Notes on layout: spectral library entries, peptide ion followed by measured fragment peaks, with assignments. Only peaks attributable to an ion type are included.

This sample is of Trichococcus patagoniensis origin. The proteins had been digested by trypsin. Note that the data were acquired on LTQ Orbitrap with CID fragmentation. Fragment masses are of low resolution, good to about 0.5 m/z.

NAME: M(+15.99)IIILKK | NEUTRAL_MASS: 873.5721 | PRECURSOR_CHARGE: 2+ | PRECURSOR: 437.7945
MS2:
146.98 : 15 "y1"
233.08 : 56 "a2"
260.87 : 33 "b2"
275.20 : 8 "y2"
346.07 : 7 "a3"
374.23 : 46 "b3"
375.39 : 5 "b3 isotope"
388.19 : 19 "y3"
501.28 : 55 "y4"
614.36 : 100 "y5"
615.26 : 5 "y5 isotope"
727.43 : 17 "y6"
Conf.: 99%

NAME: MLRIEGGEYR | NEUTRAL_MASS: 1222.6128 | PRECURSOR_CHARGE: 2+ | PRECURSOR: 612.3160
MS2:
174.97 : 3 "y1"
217.17 : 2 "a2"
321.15 : 2 "y2-NH3"
338.38 : 54 "y2"
384.14 : 7 "b3-NH3"
564.13 : 3 "y5-NH3"
581.27 : 22 "y5"
643.29 : 18 "b5"
710.41 : 14 "y6"
757.35 : 4 "b7"
823.35 : 16 "y7"
858.38 : 14 "a8"
869.32 : 3 "b8-NH3"
886.23 : 100 "b8"
887.27 : 9 "b8 isotope"
962.47 : 4 "y8-NH3"
1049.38 : 14 "b9"
1050.32 : 3 "b9 isotope"
Conf.: 99%

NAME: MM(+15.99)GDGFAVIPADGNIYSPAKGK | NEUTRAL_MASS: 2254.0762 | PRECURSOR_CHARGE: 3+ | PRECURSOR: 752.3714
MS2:
278.88 : 8 "b2"
500.26 : 4 "y5"
517.97 : 10 "b10^2 or y10^2"
627.01 : 10 "a6"
655.15 : 11 "b6"
659.25 : 52 "y13^2"
708.63 : 27 "y21^3"
715.67 : 21 "y14^2"
726.00 : 9 "b7"
765.16 : 22 "y15^2"
800.83 : 79 "y16^2"
807.03 : 6 "b8-H2O"
824.94 : 21 "b8"
825.96 : 6 "b8 isotope"
874.66 : 11 "y17^2"
903.19 : 23 "y18^2"
938.02 : 31 "b9"
988.76 : 100 "y20^2"
1062.54 : 25 "y21^2"
1106.32 : 5 "b11"
1317.48 : 26 "y13"
1318.51 : 20 "y13 isotope"
Conf.: 90%
Close rivals: M(+15.99)MGDGFAVIPADGNIYSPAKGK - 10%

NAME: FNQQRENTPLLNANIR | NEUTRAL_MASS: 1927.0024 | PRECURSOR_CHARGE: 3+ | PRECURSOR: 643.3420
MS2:
402.23 : 12 "y3"
455.88 : 100 "y8^2"
473.26 : 16 "y4"
506.37 : 15 "y9^2"
509.63 : 48 "b8^2"
587.31 : 57 "y5"
588.43 : 19 "y5 isotope"
614.74 : 35 "b10^2"
662.47 : 52 "b11-H2O^2"
671.27 : 32 "b11^2"
700.37 : 50 "y6"
701.34 : 9 "y6 isotope"
728.38 : 10 "b12^2"
764.17 : 13 "b13^2"
769.89 : 15 "y13^2"
813.50 : 11 "y7"
834.16 : 35 "y14^2"
910.52 : 69 "y8"
911.44 : 22 "y8 isotope"
1018.36 : 83 "b8"
1019.38 : 30 "b8 isotope"
Conf.: 99%

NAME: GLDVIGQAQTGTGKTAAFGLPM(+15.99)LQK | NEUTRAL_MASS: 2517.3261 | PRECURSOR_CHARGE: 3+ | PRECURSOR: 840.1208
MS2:
498.10 : 12 "b5"
632.18 : 62 "y5"
665.17 : 7 "b7-H2O"
689.26 : 15 "y13^2"
705.22 : 8 "b15-H2O^2"
714.36 : 10 "b15^2"
740.07 : 6 "y14^2"
740.82 : 14 "b16-H2O^2"
745.17 : 19 "y6"
749.74 : 38 "b16^2"
785.40 : 44 "b17^2"
802.24 : 69 "y7"
803.32 : 6 "y7 isotope"
818.74 : 15 "y16^2"
849.87 : 25 "b18-H2O^2"
858.89 : 38 "b18^2"
878.42 : 8 "b19-H2O^2"
882.17 : 7 "b9"
883.13 : 12 "y17^2"
887.19 : 22 "b19^2"
918.51 : 13 "y18^2"
934.78 : 30 "b20-H2O^2"
943.69 : 58 "b20^2"
949.33 : 42 "y8"
982.58 : 12 "y19^2"
1011.01 : 100 "y20^2"
1020.34 : 55 "y9"
1021.52 : 14 "y9 isotope"
1067.41 : 38 "y21^2"
1117.02 : 17 "y22^2"
1122.72 : 19 "b23^2"
1141.38 : 8 "b12"
1174.91 : 10 "y23^2"
1186.96 : 16 "b24^2"
Conf.: 99%